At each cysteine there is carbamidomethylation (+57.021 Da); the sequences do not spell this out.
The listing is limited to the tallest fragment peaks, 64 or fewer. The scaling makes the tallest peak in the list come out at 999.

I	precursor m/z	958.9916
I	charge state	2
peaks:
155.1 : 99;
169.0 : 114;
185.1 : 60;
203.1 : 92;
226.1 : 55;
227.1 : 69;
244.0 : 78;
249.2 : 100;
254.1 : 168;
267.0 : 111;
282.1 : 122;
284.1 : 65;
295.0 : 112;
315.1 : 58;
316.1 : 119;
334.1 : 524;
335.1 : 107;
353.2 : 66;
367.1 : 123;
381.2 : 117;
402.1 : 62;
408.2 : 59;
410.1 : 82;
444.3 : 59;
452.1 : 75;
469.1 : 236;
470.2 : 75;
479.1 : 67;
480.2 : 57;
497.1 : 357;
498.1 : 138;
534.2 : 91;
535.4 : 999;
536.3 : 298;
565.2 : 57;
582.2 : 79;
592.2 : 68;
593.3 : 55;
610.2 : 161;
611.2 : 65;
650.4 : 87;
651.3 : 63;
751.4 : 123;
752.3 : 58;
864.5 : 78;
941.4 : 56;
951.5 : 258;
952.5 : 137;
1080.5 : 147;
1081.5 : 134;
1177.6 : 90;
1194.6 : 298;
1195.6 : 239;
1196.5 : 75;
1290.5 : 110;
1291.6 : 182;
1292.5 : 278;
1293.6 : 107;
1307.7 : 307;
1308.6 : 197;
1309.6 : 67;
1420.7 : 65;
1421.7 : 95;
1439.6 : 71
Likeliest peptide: SDMYILNESLTDPAIVK[Label:13C(6)15N(2)]
How sure: high, 99%
PTMs: a heavy SILAC label on K17 | Formula: C78[13C]6H137N17[15N]2O29S | Source protein: Exosome complex component 10 (EXOSC10, Q01780) | Residues: 347-363 | Protein's organism: Homo sapiens | Observed mass: 1915.969 Da | Residues whose order the peaks leave open: S1-D2, P13-A14
Ion assignments: 155.1 -> y1, 254.1 -> y2, 367.1 -> y3, 535.4 -> y5, 650.4 -> y6, 751.4 -> y7, 864.5 -> y8, 951.5 -> y9, 1080.5 -> y10, 1194.6 -> y11, 1307.7 -> y12, 1420.7 -> y13, 203.1 -> b2, 334.1 -> b3, 497.1 -> b4, 610.2 -> b5, 1177.6 -> y11-NH3, 185.1 -> b2-H2O, 316.1 -> b3-H2O, 479.1 -> b4-H2O, 592.2 -> b5-H2O, 469.1 -> a4, 582.2 -> a5, 498.1 -> b4 13C, 536.3 -> y5 13C, 611.2 -> b5 13C, 752.3 -> y7 13C, 952.5 -> y9 13C, 1195.6 -> y11 13C, 1308.6 -> y12 13C

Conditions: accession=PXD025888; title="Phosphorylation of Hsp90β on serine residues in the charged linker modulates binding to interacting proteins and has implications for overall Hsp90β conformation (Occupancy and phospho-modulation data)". The sample was sourced from Homo sapiens. Tandem mass spectra were obtained on Orbitrap Fusion. Fragment tolerance: 0.5 m/z.